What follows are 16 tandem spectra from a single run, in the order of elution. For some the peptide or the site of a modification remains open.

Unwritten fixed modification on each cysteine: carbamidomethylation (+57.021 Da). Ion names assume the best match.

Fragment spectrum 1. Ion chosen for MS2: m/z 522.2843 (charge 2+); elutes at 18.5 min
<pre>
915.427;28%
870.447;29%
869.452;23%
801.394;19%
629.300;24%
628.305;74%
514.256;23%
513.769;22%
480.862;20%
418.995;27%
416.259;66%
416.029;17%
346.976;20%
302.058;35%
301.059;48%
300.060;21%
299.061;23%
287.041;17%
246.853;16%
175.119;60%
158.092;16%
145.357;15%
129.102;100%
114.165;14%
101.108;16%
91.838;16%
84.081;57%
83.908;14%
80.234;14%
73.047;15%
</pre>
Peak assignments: 175.119 (y1 +R), 416.259 (y4 +GAL), 514.256 (b4), 628.305 (b5 +N), 869.452 (b8 +GAL), 158.092 (y1-17), 513.769 (parent-17^2)
Best match: LDRENGALR
Probability correct: 30%
Alternative assignments: GVAREDIQR (10%)
Another sequence also explains some of the peaks.

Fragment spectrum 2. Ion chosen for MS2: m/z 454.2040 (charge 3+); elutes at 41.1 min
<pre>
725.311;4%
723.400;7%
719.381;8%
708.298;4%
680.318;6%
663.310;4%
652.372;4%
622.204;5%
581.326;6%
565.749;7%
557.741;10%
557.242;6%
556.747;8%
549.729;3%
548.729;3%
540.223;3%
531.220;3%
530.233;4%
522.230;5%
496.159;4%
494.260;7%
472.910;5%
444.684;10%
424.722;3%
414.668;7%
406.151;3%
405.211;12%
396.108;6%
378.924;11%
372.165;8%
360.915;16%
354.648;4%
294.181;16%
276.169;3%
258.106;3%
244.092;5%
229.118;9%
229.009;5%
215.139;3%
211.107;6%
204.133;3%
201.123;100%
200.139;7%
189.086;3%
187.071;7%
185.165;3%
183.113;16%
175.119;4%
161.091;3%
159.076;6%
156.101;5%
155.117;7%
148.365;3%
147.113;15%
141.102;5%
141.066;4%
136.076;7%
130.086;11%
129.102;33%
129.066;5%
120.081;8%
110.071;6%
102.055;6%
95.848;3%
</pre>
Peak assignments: none
Best match: not identified

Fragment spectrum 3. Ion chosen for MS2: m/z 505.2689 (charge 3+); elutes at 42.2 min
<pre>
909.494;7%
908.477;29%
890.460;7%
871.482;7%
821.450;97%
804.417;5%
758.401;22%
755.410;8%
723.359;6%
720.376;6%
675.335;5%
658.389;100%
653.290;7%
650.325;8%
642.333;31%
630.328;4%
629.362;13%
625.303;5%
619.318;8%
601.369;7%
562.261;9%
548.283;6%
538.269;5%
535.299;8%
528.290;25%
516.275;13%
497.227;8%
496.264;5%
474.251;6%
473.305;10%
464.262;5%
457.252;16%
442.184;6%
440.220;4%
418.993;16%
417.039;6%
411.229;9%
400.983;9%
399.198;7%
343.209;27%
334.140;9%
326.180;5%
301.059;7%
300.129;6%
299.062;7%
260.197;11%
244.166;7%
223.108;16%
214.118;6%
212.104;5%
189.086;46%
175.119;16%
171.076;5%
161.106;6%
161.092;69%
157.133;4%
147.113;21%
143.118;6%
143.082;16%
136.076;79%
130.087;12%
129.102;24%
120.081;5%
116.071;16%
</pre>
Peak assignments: none
Best match: not identified

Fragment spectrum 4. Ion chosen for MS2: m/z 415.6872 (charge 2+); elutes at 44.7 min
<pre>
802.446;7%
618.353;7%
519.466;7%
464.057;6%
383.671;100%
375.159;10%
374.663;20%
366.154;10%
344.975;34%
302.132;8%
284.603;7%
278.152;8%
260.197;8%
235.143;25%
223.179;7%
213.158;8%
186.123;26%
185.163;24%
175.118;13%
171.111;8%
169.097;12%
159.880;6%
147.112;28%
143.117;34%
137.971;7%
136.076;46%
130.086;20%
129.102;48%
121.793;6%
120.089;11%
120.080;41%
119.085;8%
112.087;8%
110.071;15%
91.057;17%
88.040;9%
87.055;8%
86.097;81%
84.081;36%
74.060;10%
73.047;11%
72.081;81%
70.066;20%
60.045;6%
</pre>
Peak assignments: none
Best match: not identified

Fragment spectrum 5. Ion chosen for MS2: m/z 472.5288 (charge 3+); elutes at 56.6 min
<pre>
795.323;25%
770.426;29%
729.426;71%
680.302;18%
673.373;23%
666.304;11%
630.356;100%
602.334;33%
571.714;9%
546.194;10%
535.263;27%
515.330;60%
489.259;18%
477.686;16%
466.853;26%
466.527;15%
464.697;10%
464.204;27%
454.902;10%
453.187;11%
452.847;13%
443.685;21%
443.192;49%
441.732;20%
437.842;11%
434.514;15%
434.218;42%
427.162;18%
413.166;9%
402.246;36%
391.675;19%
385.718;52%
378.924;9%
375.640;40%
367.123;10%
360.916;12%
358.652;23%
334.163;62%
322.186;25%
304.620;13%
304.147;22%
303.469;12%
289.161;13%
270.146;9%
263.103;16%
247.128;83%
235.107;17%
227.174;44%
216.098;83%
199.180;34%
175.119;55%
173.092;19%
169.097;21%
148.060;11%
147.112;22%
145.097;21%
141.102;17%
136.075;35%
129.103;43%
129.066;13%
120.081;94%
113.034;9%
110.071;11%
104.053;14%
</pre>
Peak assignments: none
Best match: none found

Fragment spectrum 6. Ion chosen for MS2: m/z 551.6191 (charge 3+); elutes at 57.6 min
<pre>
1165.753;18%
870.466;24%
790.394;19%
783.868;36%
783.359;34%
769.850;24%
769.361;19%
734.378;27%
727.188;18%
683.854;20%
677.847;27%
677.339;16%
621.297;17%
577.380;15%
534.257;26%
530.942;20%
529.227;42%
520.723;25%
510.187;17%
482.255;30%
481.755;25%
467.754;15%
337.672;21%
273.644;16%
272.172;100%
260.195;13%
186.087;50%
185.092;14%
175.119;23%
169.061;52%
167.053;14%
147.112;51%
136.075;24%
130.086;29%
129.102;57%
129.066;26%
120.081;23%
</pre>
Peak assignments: 147.112 (y1 +K), 260.195 (y2 +L), 683.854 (y12^2), 734.378 (y13^2 +T), 186.087 (b2 +GQ), 129.102 (y1-18), 130.086 (y1-17), 169.061 (b2-17), 120.081 (imm. F)
Best match: GQTTEGDHLHGFLLK
Probability correct: 90%
Order taken from the database: G1-Q2, T4-L13

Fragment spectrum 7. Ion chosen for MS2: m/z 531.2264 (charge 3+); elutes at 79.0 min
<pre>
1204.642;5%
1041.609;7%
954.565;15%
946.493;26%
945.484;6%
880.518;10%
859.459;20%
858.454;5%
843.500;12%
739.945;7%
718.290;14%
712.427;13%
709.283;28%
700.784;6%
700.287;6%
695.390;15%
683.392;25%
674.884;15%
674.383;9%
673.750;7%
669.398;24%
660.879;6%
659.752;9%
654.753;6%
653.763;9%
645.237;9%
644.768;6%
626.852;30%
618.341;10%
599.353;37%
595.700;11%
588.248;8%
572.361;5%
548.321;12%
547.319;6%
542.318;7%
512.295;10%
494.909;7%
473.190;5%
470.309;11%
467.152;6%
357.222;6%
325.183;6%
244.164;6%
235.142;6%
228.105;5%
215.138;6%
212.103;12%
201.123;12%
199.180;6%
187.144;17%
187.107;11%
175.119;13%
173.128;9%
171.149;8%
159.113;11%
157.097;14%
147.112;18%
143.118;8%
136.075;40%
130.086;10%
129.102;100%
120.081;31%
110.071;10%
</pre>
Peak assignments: none
Best match: none found

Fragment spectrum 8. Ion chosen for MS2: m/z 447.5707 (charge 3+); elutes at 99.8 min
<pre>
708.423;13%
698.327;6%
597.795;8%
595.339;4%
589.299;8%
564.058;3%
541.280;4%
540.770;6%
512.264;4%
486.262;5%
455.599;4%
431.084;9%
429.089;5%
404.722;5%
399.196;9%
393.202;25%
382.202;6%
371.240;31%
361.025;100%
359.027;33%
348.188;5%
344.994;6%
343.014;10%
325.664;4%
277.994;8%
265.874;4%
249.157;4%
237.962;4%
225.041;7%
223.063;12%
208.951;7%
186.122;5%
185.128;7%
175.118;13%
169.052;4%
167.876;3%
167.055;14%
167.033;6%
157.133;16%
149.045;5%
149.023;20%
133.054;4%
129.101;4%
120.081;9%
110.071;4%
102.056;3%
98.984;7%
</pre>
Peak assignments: none
Best match: no peptide assigned

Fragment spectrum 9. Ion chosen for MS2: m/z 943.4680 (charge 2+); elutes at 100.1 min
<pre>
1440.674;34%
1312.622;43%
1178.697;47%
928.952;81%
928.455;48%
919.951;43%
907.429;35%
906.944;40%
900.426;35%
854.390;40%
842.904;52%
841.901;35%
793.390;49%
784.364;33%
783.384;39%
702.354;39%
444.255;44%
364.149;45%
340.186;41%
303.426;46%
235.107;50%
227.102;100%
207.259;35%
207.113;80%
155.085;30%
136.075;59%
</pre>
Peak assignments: none
Best match: no peptide assigned

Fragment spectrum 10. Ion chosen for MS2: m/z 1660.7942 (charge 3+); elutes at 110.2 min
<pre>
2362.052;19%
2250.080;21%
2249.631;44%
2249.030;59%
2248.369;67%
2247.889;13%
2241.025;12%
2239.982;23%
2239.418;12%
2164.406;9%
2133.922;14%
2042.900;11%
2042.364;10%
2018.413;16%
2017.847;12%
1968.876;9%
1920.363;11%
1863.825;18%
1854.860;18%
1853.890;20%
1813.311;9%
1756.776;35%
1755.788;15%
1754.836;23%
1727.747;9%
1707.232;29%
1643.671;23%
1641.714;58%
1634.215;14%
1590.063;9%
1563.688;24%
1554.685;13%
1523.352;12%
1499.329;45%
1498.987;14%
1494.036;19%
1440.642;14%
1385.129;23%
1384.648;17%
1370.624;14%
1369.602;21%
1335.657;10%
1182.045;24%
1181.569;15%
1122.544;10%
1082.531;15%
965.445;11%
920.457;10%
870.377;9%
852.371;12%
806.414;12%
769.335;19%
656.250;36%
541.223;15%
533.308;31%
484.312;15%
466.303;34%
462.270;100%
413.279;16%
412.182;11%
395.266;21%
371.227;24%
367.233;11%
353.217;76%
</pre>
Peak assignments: none
Best match: unknown

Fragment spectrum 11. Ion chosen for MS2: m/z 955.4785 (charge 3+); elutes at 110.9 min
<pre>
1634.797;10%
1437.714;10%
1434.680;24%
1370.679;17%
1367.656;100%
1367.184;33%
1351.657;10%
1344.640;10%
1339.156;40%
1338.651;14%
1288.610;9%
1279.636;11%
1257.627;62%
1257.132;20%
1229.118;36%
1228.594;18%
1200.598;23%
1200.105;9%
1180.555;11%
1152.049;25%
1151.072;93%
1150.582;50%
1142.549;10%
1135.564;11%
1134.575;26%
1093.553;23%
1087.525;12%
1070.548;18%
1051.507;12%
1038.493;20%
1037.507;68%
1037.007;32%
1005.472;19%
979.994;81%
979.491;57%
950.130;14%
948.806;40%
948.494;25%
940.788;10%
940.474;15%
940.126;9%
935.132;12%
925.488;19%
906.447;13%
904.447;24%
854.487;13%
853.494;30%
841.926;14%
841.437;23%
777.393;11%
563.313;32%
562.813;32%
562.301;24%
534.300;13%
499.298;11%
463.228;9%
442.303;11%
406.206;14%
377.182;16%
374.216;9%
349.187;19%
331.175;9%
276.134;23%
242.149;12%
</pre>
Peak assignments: none
Best match: no confident match

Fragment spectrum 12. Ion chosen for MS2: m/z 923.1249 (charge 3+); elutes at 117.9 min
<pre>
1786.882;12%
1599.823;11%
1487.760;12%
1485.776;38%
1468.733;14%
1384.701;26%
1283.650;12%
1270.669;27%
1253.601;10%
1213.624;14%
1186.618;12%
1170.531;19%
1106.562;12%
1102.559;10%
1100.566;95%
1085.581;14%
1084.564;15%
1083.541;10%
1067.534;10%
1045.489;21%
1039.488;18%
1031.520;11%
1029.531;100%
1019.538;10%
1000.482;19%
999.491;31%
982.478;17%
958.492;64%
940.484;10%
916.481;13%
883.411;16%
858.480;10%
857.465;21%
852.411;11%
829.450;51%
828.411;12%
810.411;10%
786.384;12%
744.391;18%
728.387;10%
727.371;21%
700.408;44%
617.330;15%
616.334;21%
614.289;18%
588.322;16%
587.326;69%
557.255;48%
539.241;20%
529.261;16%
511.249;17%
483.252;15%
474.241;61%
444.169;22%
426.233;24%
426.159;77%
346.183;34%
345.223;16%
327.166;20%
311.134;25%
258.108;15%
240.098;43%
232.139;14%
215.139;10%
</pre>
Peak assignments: none
Best match: no confident match
Seems to contain ions of: EQADIPTGAVGMITNGLAAEEILQNGR, 3+, precursor 923.47. Ions: 232.139 (y2), 258.108 (b2), 346.183 (y3), 444.169 (b4), 474.241 (y4), 557.255 (b5), 587.326 (y5), 700.408 (y6), 829.450 (y7), 883.411 (b9), 958.492 (y8), 982.478 (b10), 1029.531 (y9), 1100.566 (y10), 1270.669 (y12)

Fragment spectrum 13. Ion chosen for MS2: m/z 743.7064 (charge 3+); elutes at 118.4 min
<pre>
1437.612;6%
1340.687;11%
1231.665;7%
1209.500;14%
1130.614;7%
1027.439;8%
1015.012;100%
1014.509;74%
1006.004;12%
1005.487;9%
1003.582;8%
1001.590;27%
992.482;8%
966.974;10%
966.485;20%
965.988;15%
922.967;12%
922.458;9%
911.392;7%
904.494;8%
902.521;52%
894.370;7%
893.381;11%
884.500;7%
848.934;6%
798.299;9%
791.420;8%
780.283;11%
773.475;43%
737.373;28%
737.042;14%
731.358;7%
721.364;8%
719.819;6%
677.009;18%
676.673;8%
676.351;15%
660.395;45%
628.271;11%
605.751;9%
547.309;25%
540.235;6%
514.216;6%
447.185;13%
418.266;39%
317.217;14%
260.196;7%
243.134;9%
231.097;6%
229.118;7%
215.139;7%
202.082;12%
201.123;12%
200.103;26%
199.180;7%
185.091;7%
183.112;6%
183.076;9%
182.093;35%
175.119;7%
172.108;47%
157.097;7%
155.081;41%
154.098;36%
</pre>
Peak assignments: none
Best match: unknown

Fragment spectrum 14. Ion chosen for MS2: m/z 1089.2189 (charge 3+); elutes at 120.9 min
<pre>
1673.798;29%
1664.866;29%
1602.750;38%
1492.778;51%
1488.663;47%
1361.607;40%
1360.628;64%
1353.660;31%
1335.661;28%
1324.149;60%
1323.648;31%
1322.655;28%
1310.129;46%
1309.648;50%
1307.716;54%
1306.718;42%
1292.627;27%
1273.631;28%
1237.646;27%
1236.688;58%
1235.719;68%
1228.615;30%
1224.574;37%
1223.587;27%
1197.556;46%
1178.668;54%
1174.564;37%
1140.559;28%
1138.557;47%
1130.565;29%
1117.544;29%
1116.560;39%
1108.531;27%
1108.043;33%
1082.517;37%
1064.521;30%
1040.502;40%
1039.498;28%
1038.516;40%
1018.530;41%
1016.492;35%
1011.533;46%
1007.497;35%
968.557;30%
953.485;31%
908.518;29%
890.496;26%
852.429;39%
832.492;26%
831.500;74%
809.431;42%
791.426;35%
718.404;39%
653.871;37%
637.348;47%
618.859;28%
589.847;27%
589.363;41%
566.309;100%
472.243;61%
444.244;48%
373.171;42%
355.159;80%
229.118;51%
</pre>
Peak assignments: none
Best match: unknown

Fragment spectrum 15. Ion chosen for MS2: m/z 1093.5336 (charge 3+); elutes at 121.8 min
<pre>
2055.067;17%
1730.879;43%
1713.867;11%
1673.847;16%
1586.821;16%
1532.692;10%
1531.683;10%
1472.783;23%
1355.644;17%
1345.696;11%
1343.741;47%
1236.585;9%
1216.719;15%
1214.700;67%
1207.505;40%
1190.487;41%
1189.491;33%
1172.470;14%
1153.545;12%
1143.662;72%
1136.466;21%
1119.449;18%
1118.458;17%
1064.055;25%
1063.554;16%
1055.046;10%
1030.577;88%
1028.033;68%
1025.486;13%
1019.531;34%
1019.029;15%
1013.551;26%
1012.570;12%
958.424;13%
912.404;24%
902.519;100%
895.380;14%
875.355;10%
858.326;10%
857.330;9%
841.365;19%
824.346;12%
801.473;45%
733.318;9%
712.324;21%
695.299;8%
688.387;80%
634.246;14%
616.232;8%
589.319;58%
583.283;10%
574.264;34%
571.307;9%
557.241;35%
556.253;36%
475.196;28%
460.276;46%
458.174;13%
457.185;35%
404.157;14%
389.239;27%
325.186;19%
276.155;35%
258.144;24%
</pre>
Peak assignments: none
Best match: not identified
Seems to contain ions of: GM[Oxidation]NTAVGDEGGFAPNLGSNEEALQTIVEAIEK, 3+, precursor 1093.19. Ions: 276.155 (y2), 389.239 (y3), 460.276 (y4), 589.319 (y5), 688.387 (y6), 801.473 (y7), 902.519 (y8), 1030.577 (y9), 1143.662 (y10), 1214.700 (y11), 1343.741 (y12), 1472.783 (y13), 1586.821 (y14), 1730.879 (y16), 2055.067 (y19)

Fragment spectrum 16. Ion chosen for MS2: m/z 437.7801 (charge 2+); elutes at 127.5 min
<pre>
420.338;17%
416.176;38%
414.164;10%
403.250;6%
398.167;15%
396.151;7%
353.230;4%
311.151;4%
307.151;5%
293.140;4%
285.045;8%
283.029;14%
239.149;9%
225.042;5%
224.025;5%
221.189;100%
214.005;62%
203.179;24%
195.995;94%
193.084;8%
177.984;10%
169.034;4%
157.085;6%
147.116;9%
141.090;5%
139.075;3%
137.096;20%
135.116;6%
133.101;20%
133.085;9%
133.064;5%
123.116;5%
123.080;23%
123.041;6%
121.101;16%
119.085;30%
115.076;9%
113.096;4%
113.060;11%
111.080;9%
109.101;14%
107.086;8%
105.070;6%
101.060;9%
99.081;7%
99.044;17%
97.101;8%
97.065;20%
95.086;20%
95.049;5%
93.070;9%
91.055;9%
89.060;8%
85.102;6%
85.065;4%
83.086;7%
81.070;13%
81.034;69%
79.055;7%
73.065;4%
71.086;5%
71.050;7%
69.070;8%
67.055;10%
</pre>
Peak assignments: none
Best match: no reliable match

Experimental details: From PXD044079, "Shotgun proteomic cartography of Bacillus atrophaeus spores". Species of origin: Bacillus atrophaeus ATCC 9372. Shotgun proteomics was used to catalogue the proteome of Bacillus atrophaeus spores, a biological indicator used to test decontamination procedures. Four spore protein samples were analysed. Proteins were proteolysed with trypsin. MS used: Q Exactive HF.